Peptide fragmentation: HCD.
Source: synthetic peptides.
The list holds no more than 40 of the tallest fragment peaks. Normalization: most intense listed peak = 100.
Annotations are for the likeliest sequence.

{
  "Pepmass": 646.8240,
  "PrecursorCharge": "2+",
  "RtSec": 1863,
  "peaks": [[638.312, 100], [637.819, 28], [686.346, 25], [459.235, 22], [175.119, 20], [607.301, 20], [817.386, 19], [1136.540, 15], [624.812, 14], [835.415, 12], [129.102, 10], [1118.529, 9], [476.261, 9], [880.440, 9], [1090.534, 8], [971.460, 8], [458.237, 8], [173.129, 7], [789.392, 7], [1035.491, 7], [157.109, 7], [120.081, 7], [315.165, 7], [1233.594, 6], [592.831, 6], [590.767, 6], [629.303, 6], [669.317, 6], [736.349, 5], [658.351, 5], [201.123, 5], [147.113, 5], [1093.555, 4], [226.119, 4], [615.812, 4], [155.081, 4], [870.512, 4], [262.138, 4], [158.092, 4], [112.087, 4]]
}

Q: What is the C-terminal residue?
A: Arginine, i.e. R.

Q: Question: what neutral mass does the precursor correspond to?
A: 1291.633 Da. Working: subtract the proton mass 1.00728 from the m/z, then multiply by 2.

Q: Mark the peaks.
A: 175.119 = y1; 476.261 = y4; 607.301 = y5; 736.349 = y6; 835.415 = y7; 1035.491 = y9; 1136.540 = y10; 458.237 = b4; 686.346 = b6; 817.386 = b7; 971.460 = b9; 1118.529 = b10; 157.109 = y1-18; 158.092 = y1-17; 459.235 = y4-17; 669.317 = b6-17; 658.351 = a6; 789.392 = a7; 1090.534 = a10; 637.819 = parent-18^2; 638.312 = parent-17^2; 155.081 = internal-PG; 112.087 = R-17 immonium; 120.081 = F immonium

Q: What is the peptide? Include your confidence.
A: RTAEVEMPGFR [very strong]

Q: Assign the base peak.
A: Ion: parent-17^2. m/z: 638.312. Corresponds to the whole peptide after loss of ammonia.